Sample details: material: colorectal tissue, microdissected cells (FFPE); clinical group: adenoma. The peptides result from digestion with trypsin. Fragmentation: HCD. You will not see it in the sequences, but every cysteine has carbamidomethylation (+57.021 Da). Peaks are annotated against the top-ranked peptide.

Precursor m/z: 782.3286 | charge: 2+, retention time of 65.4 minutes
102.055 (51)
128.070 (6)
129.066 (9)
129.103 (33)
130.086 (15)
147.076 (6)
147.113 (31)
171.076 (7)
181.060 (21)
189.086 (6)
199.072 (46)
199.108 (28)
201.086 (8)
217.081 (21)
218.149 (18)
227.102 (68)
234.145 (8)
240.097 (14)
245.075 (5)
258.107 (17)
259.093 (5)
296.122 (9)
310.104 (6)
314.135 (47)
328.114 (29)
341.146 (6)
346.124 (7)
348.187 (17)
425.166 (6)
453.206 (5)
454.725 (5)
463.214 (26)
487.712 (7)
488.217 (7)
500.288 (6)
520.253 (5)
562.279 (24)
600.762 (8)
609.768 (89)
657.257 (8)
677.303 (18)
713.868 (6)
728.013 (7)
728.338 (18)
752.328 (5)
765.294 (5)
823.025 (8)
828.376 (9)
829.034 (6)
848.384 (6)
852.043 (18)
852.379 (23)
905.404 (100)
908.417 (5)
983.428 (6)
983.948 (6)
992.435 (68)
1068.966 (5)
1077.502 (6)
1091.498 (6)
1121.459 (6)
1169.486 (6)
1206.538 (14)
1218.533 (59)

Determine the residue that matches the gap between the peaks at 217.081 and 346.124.
gap=129.043; residue=glutamate (E); residue mass=129.043

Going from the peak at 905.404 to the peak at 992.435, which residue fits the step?
Spacing 87.031 -> serine (S), residue mass 87.032.

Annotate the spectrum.
147.113: y1 +K; 234.145: y2 +S; 348.187: y3 +N; 463.214: y4 +D; 562.279: y5 +V; 677.303: y6 +D; 905.404: y8 +PM; 453.206: y8^2; 992.435: y9 +S; 1218.533: y11 +PE; 609.768: y11^2; 217.081: b2 +ES; 346.124: b3 +E; 129.103: y1-18; 130.086: y1-17; 487.712: y9-18^2; 600.762: y11-18^2; 199.072: b2-18; 328.114: b3-18; 425.166: b4-18; 102.055: a1; 189.086: a2; 199.108: EP-28 internal; 227.102: EP internal; 296.122: SEP-18 internal; 314.135: SEP internal; 657.257: PESPMD internal; 488.217: y9-18^2 M+1

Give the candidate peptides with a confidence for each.
ESEPESPMDVDNSK, 0.99

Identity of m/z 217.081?
m/z 217.081 is assigned as b2, that is, the first 2 residues (ES), charge 1+.

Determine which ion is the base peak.
The ion observed at m/z 905.404 is y8. It represents the last 8 residues (PMDVDNSK), charge 1+.

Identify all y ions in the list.
y1, y2, y3, y4, y5, y6, y8, y9 and y11.